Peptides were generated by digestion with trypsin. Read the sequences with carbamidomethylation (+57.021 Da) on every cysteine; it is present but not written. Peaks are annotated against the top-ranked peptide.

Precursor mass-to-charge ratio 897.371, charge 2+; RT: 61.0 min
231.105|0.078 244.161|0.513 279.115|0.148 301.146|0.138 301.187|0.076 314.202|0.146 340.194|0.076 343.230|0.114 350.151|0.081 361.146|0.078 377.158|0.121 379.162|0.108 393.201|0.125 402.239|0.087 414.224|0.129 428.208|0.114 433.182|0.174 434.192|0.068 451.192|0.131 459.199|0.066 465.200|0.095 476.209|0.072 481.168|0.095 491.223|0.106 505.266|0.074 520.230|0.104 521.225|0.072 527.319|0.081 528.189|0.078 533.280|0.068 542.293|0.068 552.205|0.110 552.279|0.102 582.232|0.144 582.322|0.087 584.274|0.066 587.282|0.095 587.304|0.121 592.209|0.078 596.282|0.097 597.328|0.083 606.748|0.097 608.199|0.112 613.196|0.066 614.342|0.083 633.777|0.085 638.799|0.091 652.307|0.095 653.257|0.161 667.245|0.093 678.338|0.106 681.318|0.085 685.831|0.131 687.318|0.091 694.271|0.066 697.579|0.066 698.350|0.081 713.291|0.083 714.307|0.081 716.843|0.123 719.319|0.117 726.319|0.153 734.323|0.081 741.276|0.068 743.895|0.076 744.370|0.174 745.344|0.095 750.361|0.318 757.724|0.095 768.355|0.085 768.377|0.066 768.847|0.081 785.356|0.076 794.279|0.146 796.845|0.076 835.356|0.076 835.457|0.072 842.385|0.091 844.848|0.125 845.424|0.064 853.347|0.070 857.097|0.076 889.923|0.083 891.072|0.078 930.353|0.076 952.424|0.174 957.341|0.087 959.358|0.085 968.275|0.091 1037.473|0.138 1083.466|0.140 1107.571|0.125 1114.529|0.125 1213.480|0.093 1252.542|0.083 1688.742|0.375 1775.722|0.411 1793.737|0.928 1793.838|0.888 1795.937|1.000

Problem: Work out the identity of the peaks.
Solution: 244.161 (y2), 343.230 (y3), 587.304 (y5), 750.361 (y6), 952.424 (y8), 1083.466 (y9), 606.748 (y10++), 350.151 (b3), 451.192 (b4), 582.232 (b5), 957.341 (b8), 853.347 (y14-NH3++), 433.182 (b4-H2O)

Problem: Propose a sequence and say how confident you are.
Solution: AMFTMEMDSYDEVPK (0.99)

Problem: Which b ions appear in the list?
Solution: b3, b4, b5 and b8.